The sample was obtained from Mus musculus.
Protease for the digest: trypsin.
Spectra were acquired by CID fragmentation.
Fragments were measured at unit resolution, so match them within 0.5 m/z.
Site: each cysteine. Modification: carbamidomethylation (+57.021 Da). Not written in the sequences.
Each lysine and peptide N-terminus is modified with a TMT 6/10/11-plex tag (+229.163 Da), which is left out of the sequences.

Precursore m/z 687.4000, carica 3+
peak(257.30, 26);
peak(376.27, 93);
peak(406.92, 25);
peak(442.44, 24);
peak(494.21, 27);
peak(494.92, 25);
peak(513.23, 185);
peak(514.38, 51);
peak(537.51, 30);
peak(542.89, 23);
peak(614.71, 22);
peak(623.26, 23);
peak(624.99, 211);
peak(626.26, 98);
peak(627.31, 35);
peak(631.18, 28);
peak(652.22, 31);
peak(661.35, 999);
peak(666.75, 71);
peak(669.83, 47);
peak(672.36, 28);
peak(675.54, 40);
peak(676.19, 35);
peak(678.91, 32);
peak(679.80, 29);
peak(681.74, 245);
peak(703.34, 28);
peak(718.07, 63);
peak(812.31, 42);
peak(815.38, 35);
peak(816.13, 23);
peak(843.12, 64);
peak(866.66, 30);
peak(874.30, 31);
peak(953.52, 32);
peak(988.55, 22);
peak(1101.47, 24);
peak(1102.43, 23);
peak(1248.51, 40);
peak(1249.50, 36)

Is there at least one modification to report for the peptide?
Nope.

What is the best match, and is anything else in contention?
VLFGNNLNFWLHK
Assignment confidence: high
Other candidates: -

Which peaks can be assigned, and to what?
y1+: 376.27
b7++: 494.21
y2+: 513.23
y2+ iso1: 514.38
b9++: 624.99
y3+: 626.26
y3+ iso1: 627.31
y4+: 812.31
b6+: 874.30
b8+: 1101.47
b9+: 1248.51
b9+ iso1: 1249.50

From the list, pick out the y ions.
y1, y2, y3 and y4.